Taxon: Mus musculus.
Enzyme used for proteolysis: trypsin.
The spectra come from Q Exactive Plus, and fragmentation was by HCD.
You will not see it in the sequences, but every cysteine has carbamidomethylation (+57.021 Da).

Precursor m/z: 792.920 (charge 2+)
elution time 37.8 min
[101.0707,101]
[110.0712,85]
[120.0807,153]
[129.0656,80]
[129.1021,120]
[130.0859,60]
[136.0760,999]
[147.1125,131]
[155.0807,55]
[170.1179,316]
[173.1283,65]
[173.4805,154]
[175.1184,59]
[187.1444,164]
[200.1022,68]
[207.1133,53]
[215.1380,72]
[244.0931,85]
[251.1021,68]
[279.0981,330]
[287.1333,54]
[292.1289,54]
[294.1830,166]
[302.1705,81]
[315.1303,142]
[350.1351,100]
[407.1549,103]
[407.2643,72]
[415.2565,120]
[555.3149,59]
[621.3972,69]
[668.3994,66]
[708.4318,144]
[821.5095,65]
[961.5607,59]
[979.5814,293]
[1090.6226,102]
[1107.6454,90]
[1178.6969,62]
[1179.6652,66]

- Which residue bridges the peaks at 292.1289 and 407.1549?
  The gap equals 115.0260 and corresponds to aspartate (D), which has a residue mass of 115.0269.

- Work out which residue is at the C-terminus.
  Residue: lysine (K).

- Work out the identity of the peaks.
  y1 +K 147.1125
y2 +F 294.1830
y3 +I 407.2643
y4 +K[hydroxyisobutyryl] 621.3972
y5 +S 708.4318
y6 +L 821.5095
y8 +GT 979.5814
y9 +Q 1107.6454
b2 +GA 129.0656
b3 +Y 292.1289
b4 +D 407.1549
y1-18 129.1021
y1-17 130.0859
y8-18 961.5607
y9-17 1090.6226
a2 101.0707
int(TL-28) 187.1444
int(AQ) 200.1022
int(TL) 215.1380
int(YD-28) 251.1021
int(YD) 279.0981
int(QGT) 287.1333
int(SK[hydroxyisobutyryl]) 302.1705
int(DAQ) 315.1303
int(AYD) 350.1351
int(LSK[hydroxyisobutyryl]) 415.2565
immonium F 120.0807
immonium Y 136.0760

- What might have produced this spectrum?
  {"GAYDAQGTLSK[hydroxyisobutyryl]IFK": "very likely, 90%"}

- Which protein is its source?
  Isoform 4 of Myelin basic protein (Mbp, P04370-4), residues 167 to 180; the same sequence is also encoded elsewhere (other genes: 1).

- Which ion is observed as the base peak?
  What appears at m/z 136.0760 is immonium Y, namely the immonium ion of tyrosine.

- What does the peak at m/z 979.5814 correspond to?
  At m/z 979.5814: y8, corresponding to the last 8 residues (GTLSKIFK), charge 1+.